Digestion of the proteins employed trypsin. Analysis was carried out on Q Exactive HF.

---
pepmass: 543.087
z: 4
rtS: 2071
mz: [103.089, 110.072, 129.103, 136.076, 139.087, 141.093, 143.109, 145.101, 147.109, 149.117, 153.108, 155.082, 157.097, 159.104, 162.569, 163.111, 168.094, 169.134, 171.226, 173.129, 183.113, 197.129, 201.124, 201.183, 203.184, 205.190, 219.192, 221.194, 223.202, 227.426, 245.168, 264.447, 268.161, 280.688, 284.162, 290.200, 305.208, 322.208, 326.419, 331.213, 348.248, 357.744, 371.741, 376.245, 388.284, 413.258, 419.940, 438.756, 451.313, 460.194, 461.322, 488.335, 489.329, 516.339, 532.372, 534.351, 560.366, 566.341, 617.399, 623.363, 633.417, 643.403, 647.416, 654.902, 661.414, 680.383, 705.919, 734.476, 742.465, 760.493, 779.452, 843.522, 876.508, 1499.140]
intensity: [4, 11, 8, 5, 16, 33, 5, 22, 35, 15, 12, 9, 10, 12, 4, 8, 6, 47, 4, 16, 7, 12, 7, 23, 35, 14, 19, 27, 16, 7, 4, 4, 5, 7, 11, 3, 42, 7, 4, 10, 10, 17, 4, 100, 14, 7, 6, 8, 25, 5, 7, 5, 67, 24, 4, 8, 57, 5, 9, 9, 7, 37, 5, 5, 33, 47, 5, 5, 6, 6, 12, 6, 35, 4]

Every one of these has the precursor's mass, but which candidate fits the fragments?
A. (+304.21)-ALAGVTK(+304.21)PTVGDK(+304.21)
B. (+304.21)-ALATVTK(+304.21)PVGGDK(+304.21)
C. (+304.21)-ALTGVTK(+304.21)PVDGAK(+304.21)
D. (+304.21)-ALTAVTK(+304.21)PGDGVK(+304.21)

Candidate B, (+304.21)-ALATVTK(+304.21)PVGGDK(+304.21). Matched fragment ions of the b and y series: 7 for A, 13 for B, 4 for C and 10 for D.

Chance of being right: 0.99
Fragment ions: b1+ = 376.245, b2+ = 489.329, b3+ = 560.366, y4+ = 680.383, internal PV-CO = 169.134, b4-H2O+ = 643.403, y6+ = 876.508, b4+ = 661.414, y1+ = 451.313, internal TK(+304.21)-H2O = 516.339, internal TV-CO = 173.129, y5+ = 779.452, internal PV = 197.129, internal VG = 157.097, a1+ = 348.248, y3+ = 623.363, internal VG-CO = 129.103, internal TK(+304.21) = 534.351, y6++ = 438.756, internal TV = 201.124, a4+ = 633.417, internal TV-H2O = 183.113, b6-H2O+ = 843.522, b5-H2O+ = 742.465, b7++ = 647.416, y2+ = 566.341, y7++ = 654.902, a3+ = 532.372